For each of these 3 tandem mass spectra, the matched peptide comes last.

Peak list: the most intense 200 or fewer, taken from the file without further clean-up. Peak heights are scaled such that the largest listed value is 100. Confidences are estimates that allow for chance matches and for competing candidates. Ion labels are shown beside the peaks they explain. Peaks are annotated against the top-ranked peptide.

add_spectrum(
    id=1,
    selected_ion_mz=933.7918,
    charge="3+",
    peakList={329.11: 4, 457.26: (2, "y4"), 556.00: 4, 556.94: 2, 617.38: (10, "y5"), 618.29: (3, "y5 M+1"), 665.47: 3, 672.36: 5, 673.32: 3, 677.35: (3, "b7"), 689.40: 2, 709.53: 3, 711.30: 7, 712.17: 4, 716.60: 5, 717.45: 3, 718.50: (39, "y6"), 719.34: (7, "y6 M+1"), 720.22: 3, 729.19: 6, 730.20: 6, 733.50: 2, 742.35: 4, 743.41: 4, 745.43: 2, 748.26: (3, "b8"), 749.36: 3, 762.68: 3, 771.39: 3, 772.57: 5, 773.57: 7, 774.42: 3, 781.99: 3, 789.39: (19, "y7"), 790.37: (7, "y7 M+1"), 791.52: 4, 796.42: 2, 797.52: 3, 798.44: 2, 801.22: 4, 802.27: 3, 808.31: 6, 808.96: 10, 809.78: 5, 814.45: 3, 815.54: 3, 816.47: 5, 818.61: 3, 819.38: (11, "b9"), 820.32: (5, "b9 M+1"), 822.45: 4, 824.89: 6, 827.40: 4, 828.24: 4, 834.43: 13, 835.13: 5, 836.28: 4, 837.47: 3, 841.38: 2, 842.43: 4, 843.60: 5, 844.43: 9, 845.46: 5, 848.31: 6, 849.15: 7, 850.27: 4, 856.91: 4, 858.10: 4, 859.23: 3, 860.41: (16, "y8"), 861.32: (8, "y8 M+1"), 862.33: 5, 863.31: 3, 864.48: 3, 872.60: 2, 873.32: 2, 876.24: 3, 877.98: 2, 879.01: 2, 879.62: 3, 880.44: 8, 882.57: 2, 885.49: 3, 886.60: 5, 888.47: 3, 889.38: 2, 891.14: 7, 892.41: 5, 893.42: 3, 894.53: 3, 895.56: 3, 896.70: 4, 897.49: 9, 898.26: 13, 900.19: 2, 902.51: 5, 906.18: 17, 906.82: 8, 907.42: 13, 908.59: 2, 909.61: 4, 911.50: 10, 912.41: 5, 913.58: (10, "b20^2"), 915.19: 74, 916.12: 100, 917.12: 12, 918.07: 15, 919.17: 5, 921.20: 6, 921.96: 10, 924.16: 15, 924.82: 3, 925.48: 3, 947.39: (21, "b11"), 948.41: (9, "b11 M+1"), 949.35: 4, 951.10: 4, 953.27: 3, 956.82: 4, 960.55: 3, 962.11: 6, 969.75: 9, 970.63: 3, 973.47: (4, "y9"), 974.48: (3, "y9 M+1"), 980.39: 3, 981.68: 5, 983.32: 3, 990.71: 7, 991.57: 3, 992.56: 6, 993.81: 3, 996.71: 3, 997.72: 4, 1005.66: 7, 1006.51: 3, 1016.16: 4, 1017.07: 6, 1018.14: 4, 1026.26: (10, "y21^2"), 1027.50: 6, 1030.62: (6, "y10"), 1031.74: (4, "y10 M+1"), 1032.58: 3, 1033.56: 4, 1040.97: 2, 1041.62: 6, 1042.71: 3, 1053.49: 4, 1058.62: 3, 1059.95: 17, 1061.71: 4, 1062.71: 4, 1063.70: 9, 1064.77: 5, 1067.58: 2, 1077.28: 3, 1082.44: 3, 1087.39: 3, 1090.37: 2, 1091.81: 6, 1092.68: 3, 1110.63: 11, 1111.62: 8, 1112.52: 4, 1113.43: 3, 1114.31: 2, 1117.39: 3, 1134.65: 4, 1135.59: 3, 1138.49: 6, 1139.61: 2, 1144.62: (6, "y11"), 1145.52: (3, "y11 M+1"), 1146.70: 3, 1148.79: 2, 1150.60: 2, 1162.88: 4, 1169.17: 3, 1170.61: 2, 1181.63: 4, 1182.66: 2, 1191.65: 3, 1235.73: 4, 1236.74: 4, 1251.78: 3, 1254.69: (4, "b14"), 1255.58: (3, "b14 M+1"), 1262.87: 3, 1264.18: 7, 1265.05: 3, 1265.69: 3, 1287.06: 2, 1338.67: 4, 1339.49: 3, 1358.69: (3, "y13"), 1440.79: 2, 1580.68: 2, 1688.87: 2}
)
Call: DGSGSC(+57.02)LAAGAPPLSVTLNGLAATC(+57.02)QGPR via the M+1 peak - high
Mods: carbamidomethylation on C6 and carbamidomethylation on C25 | Theoretical neutral mass: 2797.3487 Da | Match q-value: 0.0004

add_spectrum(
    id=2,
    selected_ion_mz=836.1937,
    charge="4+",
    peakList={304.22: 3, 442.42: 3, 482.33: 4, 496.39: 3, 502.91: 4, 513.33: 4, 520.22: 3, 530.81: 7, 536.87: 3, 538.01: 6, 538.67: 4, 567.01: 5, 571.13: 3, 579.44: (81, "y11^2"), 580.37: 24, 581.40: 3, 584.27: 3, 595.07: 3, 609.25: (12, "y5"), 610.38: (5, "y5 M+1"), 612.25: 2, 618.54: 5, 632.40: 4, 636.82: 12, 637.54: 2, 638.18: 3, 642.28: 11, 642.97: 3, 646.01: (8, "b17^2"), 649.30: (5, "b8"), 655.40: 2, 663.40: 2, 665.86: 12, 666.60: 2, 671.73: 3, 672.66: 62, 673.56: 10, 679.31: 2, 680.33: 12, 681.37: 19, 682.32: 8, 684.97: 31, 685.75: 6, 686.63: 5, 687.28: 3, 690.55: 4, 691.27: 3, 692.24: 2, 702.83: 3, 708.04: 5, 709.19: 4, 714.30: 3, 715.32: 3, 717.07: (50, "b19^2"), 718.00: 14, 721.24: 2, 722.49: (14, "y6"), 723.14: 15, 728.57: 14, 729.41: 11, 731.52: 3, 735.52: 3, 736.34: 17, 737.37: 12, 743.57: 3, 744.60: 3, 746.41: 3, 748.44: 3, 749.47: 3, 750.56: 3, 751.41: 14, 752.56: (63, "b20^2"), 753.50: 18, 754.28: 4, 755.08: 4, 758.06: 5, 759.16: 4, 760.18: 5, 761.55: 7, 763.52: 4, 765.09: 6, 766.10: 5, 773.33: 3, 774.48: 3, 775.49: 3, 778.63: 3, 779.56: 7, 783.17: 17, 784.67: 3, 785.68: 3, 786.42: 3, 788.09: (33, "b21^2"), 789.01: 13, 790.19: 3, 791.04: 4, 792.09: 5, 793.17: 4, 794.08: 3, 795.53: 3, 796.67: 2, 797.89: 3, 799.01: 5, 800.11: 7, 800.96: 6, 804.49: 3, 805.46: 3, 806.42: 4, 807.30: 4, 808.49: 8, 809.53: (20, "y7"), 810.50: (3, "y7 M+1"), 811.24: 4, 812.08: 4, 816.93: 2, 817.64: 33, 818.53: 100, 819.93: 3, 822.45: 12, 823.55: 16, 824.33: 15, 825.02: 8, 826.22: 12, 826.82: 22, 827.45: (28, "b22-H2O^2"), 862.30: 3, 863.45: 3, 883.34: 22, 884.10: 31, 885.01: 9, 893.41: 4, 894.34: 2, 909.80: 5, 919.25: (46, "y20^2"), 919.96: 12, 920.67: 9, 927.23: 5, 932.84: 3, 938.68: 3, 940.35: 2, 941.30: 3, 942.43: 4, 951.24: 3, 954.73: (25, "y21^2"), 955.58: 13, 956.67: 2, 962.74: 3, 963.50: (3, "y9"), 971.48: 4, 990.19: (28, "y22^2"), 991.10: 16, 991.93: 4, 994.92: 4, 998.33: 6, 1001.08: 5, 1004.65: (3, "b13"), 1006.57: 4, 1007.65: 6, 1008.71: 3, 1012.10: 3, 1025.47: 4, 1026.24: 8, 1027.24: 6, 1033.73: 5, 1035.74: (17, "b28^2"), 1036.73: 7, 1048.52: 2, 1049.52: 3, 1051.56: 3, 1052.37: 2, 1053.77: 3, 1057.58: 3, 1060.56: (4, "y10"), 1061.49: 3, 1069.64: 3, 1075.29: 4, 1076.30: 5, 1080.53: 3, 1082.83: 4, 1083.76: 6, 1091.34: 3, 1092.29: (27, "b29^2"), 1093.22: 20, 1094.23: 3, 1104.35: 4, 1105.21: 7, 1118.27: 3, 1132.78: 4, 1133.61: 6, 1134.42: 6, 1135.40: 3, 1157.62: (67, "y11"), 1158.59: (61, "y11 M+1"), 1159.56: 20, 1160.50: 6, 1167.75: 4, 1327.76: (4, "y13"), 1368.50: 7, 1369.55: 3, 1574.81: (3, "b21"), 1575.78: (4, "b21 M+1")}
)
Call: AVGGPPAVAAAAAAGGTAAAAPGAAAAGIPPPGSLDGYVR via the M+2 peak - fairly high
Mods: none | Theoretical neutral mass: 3338.7371 Da | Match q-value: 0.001

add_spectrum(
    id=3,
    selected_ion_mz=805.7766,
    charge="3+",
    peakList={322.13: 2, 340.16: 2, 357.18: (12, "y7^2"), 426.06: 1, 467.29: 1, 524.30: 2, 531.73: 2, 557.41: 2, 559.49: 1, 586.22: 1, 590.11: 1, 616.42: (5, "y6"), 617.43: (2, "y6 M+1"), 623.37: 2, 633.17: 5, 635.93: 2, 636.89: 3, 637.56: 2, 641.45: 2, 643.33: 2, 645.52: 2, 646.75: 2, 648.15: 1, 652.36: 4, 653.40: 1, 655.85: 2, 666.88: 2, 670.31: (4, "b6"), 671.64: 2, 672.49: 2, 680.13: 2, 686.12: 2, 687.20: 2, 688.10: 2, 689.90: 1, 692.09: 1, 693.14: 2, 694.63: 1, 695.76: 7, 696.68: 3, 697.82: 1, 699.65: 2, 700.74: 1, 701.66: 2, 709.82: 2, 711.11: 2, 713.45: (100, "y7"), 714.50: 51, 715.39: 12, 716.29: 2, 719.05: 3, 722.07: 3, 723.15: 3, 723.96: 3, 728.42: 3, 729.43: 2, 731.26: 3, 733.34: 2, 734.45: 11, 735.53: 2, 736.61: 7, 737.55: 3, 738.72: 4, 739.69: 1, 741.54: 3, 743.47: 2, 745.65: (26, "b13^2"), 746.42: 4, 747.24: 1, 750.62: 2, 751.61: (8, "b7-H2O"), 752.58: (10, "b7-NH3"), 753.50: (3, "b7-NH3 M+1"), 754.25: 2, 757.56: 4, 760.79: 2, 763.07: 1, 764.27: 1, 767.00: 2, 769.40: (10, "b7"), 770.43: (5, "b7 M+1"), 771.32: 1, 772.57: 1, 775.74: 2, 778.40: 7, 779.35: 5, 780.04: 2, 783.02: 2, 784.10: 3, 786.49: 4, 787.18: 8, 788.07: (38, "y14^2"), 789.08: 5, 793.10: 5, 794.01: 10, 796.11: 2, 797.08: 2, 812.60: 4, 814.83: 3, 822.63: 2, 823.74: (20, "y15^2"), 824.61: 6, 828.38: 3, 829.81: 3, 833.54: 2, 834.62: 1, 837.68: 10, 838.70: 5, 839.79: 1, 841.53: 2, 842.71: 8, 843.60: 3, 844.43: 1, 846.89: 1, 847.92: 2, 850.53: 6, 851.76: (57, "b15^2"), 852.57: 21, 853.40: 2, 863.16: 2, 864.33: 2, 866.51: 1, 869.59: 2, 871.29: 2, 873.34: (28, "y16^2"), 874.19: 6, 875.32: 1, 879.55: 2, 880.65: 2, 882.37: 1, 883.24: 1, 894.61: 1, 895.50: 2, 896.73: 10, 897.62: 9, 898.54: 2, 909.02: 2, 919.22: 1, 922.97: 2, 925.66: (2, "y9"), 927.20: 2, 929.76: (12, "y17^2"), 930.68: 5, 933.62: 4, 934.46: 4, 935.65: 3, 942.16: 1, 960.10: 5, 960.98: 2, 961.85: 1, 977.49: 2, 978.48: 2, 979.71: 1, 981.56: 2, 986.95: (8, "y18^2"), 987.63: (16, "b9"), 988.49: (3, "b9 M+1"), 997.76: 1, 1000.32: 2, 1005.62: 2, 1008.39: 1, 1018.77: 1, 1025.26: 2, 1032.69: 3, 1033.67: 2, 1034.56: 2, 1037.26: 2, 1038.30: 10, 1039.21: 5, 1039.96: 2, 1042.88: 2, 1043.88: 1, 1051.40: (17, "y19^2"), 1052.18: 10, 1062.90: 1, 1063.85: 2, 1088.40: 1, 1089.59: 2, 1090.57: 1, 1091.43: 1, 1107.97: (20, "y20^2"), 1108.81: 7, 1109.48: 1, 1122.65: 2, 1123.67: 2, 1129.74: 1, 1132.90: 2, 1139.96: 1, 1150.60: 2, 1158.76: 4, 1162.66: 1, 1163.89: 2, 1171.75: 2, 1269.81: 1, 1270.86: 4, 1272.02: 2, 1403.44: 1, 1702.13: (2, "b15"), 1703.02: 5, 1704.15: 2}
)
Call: VTLQDLVAFYTTHLVPTAPTAR via the M+1 peak - high
Mods: none | Theoretical neutral mass: 2413.3005 Da | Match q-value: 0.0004

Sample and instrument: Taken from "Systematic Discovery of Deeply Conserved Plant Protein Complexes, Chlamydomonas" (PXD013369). The sample comes from Chlamydomonas reinhardtii. The protein sample was treated with trypsin for digestion. Fragment m/z values are accurate only to about 0.5.